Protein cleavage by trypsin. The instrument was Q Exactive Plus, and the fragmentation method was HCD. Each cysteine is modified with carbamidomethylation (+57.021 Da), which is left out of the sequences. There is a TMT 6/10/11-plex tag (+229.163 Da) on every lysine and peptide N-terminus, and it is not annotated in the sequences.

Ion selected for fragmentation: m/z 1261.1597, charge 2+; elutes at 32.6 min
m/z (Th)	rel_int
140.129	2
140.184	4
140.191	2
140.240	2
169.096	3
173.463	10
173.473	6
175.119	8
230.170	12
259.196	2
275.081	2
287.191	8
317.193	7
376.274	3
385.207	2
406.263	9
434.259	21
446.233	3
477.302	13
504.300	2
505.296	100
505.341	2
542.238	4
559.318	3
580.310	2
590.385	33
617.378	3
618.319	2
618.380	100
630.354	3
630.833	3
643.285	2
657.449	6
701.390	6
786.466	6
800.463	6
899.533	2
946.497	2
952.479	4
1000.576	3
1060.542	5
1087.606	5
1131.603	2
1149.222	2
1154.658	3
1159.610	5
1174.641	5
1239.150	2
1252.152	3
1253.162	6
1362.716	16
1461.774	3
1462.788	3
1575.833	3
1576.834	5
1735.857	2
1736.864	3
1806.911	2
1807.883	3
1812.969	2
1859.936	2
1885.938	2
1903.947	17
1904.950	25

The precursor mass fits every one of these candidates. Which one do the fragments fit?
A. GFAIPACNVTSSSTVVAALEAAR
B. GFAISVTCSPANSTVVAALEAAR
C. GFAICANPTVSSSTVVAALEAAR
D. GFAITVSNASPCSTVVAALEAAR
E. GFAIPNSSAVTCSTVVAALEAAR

A

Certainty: high, 99%
Ions assigned:
505.296  b3
618.380  b4
590.385  a4
1904.950  y19 13C
434.259  b2
1903.947  y19
1362.716  y14
477.302  a3
230.170  tag ion
406.263  a2
287.191  b1
175.119  y1
317.193  y3
800.463  y8
701.390  y7
786.466  b6
1159.610  b9
1060.542  b8
1576.834  y16 13C
1174.641  y12
1087.606  y11
542.238  internal PACNV
952.479  y19^2
1462.788  y15 13C
630.354  y6
1736.864  y17 13C
1252.152  parent-H2O^2
1461.774  y15
1000.576  y10
1575.833  y16
169.096  internal PA
446.233  y4
559.318  y5
899.533  y9
1735.857  y17
643.285  internal PACNVT
1806.911  y18
1885.938  y19-H2O
275.081  internal CN
259.196  a1
946.497  b7
385.207  internal AALE